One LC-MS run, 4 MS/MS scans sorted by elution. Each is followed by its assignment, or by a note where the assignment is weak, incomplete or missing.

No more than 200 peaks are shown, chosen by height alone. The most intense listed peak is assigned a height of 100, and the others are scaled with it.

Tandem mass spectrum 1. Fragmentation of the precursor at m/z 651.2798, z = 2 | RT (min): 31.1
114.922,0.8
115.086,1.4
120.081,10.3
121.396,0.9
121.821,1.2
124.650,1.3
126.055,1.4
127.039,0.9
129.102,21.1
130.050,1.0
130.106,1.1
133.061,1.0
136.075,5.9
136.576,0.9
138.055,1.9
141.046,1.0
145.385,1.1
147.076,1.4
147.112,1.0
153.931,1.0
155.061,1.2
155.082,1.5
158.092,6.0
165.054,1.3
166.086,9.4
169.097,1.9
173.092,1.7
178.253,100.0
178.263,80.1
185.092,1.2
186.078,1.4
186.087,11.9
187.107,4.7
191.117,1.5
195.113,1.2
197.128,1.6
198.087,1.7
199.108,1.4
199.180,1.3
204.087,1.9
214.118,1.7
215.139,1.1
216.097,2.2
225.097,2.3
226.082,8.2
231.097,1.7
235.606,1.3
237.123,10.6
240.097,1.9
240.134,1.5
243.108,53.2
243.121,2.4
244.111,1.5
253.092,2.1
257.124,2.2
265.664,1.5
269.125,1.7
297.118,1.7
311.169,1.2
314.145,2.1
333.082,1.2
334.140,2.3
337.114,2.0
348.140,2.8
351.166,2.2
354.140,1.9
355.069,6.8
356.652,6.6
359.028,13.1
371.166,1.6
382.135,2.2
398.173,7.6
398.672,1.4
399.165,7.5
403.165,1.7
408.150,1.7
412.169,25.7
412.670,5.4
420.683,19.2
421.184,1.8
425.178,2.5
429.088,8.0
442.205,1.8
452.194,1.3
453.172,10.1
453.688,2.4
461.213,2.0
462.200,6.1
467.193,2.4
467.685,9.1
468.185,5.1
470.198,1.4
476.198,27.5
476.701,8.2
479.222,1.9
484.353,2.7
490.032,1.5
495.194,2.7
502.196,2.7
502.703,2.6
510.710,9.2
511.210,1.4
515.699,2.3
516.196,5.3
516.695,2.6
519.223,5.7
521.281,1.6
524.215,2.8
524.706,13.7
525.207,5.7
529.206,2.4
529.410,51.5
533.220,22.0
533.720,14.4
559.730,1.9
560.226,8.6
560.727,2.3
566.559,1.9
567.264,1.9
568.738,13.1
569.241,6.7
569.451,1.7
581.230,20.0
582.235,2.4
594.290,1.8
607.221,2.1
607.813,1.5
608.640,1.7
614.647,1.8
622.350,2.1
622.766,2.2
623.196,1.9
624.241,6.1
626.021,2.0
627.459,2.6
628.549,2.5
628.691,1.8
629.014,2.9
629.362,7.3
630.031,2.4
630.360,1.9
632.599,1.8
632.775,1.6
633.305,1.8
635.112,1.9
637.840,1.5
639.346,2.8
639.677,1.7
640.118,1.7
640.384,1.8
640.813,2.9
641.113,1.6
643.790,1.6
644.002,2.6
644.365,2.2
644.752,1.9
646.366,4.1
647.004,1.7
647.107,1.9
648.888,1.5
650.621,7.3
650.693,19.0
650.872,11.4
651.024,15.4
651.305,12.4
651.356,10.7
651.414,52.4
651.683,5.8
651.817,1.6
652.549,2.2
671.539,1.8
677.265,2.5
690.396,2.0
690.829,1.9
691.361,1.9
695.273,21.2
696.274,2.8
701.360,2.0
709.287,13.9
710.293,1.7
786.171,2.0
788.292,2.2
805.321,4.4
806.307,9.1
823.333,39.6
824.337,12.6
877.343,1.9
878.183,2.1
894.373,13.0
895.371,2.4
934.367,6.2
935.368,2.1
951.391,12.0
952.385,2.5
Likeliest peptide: no confident match

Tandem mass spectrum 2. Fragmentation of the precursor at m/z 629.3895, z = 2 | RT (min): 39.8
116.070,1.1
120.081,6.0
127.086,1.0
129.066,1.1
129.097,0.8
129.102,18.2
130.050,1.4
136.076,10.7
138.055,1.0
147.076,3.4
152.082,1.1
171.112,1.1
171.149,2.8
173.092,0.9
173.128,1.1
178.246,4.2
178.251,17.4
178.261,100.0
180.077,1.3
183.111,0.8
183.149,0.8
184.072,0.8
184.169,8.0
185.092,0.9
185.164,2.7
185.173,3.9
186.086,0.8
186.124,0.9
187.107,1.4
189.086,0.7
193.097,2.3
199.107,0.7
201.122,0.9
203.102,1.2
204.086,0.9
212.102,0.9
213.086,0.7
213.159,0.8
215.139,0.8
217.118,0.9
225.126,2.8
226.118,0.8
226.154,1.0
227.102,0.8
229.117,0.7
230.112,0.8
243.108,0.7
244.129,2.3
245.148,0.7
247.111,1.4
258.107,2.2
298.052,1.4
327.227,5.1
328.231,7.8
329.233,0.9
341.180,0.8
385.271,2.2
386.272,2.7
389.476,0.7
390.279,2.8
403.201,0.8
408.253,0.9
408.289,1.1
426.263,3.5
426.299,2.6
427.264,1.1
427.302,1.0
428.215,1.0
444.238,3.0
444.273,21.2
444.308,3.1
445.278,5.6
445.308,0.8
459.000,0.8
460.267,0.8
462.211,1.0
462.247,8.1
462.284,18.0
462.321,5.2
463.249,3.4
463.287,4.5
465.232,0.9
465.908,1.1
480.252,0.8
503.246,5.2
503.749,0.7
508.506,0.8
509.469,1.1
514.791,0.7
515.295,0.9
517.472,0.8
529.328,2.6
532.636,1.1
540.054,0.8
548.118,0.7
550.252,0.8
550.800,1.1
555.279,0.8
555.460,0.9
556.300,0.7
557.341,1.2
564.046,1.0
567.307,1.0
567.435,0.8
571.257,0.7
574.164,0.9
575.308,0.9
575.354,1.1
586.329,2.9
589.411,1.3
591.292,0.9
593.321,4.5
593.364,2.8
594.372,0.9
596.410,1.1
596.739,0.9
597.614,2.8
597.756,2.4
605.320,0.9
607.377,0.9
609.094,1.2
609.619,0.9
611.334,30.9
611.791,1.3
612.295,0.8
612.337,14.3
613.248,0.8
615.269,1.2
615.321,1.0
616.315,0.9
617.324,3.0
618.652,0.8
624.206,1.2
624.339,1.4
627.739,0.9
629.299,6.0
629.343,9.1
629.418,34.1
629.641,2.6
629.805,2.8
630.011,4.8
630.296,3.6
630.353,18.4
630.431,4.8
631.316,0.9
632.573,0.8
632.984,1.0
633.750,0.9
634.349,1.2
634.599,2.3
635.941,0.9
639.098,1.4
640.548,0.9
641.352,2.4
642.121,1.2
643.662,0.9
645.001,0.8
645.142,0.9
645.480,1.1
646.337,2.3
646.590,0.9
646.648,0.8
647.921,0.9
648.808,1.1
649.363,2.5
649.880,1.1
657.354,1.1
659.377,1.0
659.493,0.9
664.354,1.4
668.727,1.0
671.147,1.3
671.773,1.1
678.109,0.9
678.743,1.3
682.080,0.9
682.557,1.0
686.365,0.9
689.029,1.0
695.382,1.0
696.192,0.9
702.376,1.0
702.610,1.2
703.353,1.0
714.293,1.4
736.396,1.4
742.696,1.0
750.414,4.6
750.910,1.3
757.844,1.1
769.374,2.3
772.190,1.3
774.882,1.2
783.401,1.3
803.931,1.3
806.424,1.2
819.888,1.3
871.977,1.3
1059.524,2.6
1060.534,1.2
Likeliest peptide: unknown

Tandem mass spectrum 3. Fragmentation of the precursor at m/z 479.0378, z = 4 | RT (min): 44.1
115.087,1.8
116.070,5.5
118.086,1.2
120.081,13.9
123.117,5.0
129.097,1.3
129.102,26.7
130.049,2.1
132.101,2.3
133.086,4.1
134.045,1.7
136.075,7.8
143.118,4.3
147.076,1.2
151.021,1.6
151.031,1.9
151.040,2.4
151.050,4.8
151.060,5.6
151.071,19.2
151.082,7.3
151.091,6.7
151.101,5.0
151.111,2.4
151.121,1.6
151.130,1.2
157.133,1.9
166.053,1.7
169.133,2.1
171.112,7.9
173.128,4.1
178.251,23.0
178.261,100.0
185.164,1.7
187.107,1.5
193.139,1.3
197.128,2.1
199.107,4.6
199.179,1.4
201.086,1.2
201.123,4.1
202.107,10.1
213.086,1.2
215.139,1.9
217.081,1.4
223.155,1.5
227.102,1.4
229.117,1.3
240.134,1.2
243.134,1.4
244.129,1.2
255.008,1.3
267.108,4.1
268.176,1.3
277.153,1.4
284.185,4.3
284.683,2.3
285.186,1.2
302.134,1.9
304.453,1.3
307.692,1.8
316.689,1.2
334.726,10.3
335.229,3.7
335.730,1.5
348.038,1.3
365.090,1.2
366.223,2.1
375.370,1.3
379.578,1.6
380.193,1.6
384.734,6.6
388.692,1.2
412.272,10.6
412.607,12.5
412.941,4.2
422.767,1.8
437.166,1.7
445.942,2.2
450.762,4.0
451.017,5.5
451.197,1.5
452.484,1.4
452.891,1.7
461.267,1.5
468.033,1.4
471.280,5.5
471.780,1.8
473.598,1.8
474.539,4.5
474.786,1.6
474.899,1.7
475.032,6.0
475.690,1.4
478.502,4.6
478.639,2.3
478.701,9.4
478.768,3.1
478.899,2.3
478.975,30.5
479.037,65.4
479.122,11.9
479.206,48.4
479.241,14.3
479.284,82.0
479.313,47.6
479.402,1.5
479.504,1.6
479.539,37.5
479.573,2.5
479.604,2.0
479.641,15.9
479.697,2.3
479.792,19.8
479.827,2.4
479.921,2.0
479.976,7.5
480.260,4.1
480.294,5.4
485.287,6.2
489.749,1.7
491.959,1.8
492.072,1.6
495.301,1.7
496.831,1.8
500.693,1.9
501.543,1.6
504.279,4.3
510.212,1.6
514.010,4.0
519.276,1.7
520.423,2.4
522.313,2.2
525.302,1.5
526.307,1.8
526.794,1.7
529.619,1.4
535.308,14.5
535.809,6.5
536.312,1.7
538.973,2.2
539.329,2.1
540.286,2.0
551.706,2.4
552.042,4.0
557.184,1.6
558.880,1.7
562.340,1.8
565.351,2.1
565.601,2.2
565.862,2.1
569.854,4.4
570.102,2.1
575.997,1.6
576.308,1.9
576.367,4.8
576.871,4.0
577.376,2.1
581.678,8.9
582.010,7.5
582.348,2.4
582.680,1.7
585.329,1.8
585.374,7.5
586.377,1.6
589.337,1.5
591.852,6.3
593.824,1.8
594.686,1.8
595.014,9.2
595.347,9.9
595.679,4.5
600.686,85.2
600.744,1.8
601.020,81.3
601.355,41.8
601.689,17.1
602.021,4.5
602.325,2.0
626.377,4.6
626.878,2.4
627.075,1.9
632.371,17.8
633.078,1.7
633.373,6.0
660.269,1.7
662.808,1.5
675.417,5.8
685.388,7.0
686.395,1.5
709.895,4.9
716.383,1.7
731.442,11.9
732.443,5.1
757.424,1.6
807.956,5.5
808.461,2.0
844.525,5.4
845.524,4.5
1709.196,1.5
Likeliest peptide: IGQKRSTVAQLVKRLTD
Conf.: 0.98
PTMs: none | Bond coverage: 9 of 16 | Protein's organism: Homo sapiens
Ion assignments:
- y16^3, 600.686
- y16^3 13C, 601.020
- precursor^4, 479.037
- y16^3 13C2, 601.355
- y5, 632.371
- y16^3 13C3, 601.689
- b10^2, 535.308
- y6, 731.442
- y15^3, 581.678
- b2, 171.112
- y15^3 13C, 582.010
- b10^2 13C, 535.809
- b11^2, 591.852
- y5 13C, 633.373
- b9^2, 471.280
- y7, 844.525
- y6 13C, 732.443
- precursor-H2O^4, 474.539
- y7 13C, 845.524
- y4, 504.279
- a2, 143.118
- y15^3 13C2, 582.348
- y9^2, 522.313
- y6^2, 366.223
- b5-H2O, 565.351
- b9^2 13C, 471.780
- b10-H2O^2, 526.307
- y7^2, 422.767
- y15^3 13C3, 582.680
- b10-NH3^2, 526.794
- y1, 134.045
- b10^2 13C2, 536.312
- precursor-NH3^4, 474.786
- y2-H2O, 217.081
- y5^2, 316.689
- y4-NH3^2, 244.129

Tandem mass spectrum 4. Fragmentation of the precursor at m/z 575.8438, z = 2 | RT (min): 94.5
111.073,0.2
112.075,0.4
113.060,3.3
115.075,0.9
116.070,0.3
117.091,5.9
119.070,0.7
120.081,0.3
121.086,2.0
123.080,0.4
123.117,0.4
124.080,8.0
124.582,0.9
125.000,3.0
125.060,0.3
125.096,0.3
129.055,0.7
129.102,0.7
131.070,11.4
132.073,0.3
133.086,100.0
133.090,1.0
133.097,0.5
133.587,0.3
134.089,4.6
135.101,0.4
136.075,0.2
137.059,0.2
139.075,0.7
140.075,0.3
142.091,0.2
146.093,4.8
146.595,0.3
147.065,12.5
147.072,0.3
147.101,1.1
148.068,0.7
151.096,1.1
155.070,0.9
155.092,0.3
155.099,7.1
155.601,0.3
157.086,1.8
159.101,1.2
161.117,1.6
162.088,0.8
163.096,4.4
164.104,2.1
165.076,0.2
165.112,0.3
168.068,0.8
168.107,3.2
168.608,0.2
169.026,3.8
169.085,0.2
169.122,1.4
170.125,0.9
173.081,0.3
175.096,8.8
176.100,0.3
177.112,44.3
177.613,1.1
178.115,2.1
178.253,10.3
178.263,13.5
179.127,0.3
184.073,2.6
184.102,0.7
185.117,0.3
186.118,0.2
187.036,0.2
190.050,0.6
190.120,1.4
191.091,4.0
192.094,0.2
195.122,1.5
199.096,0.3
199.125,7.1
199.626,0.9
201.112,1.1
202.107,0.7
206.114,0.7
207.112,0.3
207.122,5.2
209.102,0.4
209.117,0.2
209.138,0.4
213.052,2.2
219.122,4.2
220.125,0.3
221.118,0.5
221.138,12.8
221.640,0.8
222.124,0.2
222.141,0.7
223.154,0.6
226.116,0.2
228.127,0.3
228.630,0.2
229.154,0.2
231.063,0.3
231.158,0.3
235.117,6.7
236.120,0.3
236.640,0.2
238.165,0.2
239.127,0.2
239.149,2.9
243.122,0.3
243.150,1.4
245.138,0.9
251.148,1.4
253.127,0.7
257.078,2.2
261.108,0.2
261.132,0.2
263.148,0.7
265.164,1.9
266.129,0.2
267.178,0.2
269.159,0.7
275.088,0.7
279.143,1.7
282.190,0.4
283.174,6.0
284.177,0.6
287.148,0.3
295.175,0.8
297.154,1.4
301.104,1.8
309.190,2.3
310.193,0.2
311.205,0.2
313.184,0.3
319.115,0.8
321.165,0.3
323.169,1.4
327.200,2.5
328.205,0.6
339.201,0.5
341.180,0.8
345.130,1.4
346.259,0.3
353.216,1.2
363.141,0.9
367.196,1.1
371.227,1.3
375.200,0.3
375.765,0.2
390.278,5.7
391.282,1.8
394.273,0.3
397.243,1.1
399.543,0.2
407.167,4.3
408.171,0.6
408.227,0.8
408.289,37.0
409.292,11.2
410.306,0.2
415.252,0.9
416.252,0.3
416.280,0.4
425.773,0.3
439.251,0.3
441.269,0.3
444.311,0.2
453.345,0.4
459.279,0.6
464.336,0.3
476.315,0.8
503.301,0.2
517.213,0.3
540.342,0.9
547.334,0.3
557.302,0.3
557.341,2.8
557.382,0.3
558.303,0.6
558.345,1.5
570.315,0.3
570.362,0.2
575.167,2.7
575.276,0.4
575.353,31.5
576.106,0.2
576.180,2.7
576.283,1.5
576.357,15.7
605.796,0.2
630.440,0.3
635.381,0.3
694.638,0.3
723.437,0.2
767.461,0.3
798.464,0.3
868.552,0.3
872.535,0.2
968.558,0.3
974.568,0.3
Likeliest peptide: no reliable match

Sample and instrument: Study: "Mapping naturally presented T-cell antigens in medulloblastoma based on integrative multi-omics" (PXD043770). Species sampled: Homo sapiens. Recorded for this sample: material: brain tumor tissue; clinical group: medulloblastoma; extract: HLA class II immunoprecipitation (Tü39 and L243). Measurement was carried out with no protease digestion. For these measurements the instrument was Orbitrap Fusion Lumos and fragmentation was done by HCD.